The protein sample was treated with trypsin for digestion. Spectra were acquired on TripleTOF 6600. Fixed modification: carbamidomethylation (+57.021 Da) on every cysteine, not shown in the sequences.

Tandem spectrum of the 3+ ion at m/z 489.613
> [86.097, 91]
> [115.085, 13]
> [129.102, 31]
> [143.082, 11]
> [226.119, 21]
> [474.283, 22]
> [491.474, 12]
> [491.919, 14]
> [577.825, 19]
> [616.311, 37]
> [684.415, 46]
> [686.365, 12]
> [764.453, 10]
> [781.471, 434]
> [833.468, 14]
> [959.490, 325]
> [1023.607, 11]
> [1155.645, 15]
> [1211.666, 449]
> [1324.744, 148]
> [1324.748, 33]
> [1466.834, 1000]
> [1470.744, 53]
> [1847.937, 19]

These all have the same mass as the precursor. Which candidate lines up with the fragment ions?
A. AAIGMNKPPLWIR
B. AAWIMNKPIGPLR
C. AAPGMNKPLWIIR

A = AAIGMNKPPLWIR. Match counts for b and y ions: 9 for A, 2 for B and 2 for C.

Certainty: 99%
Assigned peaks:
  474.28 y3
  684.42 y5
  781.47 y6
  1023.61 y8
  577.83 y9^2
  1211.67 y10
  1324.75 y11
  143.08 b2
  686.37 b7
  764.45 y6-NH3
  115.09 a2
  1466.83 precursor
  86.10 imm(L/I)